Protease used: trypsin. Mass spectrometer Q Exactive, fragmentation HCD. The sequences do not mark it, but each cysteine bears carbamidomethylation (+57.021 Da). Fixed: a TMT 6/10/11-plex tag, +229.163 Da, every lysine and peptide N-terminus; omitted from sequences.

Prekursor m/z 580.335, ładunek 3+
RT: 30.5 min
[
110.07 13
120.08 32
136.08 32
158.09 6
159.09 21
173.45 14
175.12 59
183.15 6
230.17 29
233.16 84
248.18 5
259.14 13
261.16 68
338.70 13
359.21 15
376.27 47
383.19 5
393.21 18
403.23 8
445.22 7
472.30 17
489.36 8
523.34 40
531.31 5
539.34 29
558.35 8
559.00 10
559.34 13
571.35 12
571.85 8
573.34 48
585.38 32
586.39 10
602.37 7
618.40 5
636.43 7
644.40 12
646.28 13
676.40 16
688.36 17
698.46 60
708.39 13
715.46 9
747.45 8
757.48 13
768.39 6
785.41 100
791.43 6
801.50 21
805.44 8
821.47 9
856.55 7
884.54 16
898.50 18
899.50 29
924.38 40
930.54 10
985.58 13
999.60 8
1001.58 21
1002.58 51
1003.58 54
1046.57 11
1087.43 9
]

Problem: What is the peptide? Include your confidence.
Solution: M(ox)FAILLEHYK (98%)

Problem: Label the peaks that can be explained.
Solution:
- immonium H, 110.07
- immonium F, 120.08
- immonium Y, 136.08
- cleaved tag, 230.17
- y3(2+), 338.70
- y1, 376.27
- y4(2+), 403.23
- b3-64, 531.31
- y2, 539.34
- precursor-64(3+), 559.00
- precursor-64(3+) M+1, 559.34
- b4-64, 644.40
- y3, 676.40
- b4, 708.39
- b5-64, 757.48
- y4, 805.44
- b5, 821.47